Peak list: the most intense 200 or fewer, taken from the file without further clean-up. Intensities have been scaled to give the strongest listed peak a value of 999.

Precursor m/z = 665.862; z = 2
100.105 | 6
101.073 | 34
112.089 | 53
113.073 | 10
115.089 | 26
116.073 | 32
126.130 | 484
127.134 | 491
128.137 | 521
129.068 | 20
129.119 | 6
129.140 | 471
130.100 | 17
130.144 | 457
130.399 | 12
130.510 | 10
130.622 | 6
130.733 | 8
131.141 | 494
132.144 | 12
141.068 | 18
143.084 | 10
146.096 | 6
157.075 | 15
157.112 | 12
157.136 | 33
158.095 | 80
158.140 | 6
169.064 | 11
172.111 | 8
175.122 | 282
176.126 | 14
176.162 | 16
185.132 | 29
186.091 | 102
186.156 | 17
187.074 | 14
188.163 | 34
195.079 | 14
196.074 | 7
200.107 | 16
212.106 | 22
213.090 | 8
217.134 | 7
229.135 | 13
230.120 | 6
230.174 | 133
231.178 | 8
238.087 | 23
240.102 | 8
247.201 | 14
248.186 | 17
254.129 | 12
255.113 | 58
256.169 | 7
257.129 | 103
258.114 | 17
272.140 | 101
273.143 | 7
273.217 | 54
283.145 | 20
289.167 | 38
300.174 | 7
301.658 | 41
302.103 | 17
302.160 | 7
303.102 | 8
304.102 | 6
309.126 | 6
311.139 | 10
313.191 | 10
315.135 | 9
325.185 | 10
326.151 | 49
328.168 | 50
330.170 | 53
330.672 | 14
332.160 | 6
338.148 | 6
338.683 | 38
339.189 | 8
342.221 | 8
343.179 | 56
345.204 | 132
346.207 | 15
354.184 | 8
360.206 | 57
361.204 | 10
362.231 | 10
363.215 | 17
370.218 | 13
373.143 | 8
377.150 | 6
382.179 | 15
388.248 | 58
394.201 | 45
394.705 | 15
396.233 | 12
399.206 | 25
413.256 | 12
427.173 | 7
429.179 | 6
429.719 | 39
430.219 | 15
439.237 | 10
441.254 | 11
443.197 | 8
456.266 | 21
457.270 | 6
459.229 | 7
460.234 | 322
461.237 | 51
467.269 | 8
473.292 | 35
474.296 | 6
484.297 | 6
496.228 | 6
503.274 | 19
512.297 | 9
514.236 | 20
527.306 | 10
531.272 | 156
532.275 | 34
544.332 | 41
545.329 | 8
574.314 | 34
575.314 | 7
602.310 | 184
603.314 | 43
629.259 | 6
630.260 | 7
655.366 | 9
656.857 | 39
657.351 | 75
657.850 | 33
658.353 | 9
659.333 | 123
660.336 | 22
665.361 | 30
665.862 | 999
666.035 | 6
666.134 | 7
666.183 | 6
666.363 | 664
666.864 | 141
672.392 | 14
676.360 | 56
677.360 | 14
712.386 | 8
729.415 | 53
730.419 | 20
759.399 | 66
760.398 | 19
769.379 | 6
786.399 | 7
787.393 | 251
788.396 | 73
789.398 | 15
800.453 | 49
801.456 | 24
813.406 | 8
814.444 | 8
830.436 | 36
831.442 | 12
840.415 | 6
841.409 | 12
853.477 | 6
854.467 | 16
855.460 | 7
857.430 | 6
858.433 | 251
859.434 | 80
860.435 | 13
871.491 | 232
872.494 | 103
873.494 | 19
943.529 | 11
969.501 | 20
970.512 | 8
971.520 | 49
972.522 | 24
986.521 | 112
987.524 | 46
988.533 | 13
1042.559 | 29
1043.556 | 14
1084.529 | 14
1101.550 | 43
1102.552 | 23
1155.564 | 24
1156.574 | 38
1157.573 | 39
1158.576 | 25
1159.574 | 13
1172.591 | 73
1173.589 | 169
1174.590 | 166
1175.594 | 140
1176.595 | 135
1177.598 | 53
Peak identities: 175.122 (y1), 289.167 (y2), 360.206 (y3), 473.292 (y4), 544.332 (y5), 672.392 (y6), 729.415 (y7), 800.453 (y8), 871.491 (y9), 986.521 (y10), 345.204 (b1), 460.234 (b2), 531.272 (b3), 602.310 (b4), 659.333 (b5), 787.393 (b6), 858.433 (b7), 971.520 (b8), 1042.559 (b9), 157.112 (y1-H2O), 158.095 (y1-NH3), 272.140 (y2-NH3), 343.179 (y3-NH3), 456.266 (y4-NH3), 527.306 (y5-NH3), 655.366 (y6-NH3), 712.386 (y7-NH3), 854.467 (y9-NH3), 969.501 (y10-NH3), 769.379 (b6-H2O), 840.415 (b7-H2O), 841.409 (b7-NH3), 503.274 (a3), 574.314 (a4), 759.399 (a6), 830.436 (a7), 943.529 (a8), 656.857 (precursor-H2O++), 657.351 (precursor-NH3++), 665.862 (precursor++), 115.089 (internal AA-CO), 129.068 (internal AG), 143.084 (internal AA), 157.136 (internal AI-CO), 172.111 (internal QA-CO), 185.132 (internal AI), 186.091 (internal GQ), 187.074 (internal DA), 200.107 (internal QA), 256.169 (internal AIA), 257.129 (internal AGQ), 258.114 (internal DAA), 313.191 (internal QAI), 315.135 (internal DAAG), 328.168 (internal AAGQ), 370.218 (internal GQAI), 101.073 (immonium Q), 112.089 (immonium R-NH3), 230.174 (tag ion), 126.130 (tag reporter), 127.134 (tag reporter), 128.137 (tag reporter), 129.140 (tag reporter), 130.144 (tag reporter), 131.141 (tag reporter), 132.144 (tag reporter isotope), 158.140 (internal AI-CO isotope), 176.126 (y1 isotope), 231.178 (tag ion isotope), 273.143 (y2-NH3 isotope), 346.207 (b1 isotope), 457.270 (y4-NH3 isotope), 461.237 (b2 isotope), 474.296 (y4 isotope), 532.275 (b3 isotope), 575.314 (a4 isotope), 603.314 (b4 isotope), 657.850 (precursor-NH3++ isotope), 658.353 (precursor-NH3++ 2nd isotope), 660.336 (b5 isotope), 730.419 (y7 isotope), 760.398 (a6 isotope), 788.396 (b6 isotope), 789.398 (b6 2nd isotope), 801.456 (y8 isotope), 831.442 (a7 isotope), 859.434 (b7 isotope), 860.435 (b7 2nd isotope), 872.494 (y9 isotope), 873.494 (y9 2nd isotope), 970.512 (y10-NH3 isotope), 972.522 (b8 isotope), 987.524 (y10 isotope), 988.533 (y10 2nd isotope), 1043.556 (b9 isotope)
Rank 1: (+229.16)-DDAAGQAIANR (confidence 90%)
Elemental formula: C51[13C]4H92N17[15N]O20
Intensity explained: 73%
Cleavages seen: 10 of 10

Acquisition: The proteins were cleaved with trypsin. Fragmentation method: HCD.